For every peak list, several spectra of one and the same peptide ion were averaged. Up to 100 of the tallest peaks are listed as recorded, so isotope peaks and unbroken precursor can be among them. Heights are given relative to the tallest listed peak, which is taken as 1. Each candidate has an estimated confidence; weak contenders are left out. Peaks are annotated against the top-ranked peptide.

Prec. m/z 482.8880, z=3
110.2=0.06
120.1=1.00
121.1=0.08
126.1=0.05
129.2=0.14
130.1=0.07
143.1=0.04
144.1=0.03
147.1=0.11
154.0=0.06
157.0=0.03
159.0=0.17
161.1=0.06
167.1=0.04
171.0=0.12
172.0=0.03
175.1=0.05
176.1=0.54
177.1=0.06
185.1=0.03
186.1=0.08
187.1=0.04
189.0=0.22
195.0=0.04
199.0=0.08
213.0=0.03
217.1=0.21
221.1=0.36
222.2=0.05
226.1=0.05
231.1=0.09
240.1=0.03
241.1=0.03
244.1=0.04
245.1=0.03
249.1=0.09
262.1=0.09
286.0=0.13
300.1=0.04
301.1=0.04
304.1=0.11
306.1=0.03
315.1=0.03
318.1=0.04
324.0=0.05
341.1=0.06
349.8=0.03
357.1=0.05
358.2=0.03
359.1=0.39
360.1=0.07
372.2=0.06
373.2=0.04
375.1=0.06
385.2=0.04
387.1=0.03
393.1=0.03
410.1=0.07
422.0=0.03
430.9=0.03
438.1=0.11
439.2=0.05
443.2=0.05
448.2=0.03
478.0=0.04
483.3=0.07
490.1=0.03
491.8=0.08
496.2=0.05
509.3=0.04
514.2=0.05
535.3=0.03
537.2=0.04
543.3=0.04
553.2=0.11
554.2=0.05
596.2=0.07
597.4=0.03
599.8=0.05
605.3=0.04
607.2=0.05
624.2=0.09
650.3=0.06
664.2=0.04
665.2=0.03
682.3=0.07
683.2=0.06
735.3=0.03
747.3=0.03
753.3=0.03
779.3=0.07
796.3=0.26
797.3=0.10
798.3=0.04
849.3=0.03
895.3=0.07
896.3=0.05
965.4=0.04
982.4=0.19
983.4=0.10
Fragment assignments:
- imm F, 120.1
- y1, 147.1
- a2, 221.1
- b2-H2O, 231.1
- y2-H2O, 244.1
- b2, 249.1
- y2, 262.1
- y3, 359.1
- y3 13C, 360.1
- y4, 496.2
- y5, 553.2
- y5 13C, 554.2
- y6, 682.3
- y7, 796.3
- y7 13C, 797.3
- y8, 895.3
- y8 13C, 896.3
- y9, 982.4
- y9 13C, 983.4
Putative IDs:
1. FTSESVNEGHPDK | confident
Calculated monoisotopic mass: 1445.6423 Da
Intensity explained: 40%
Residues the ladder does not order: F1-T2, S3-E4

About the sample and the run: In terms of species, the sample is from Zea mays. The fragmentation method was HCD. Fragments were measured at unit resolution, so match them within 0.5 m/z.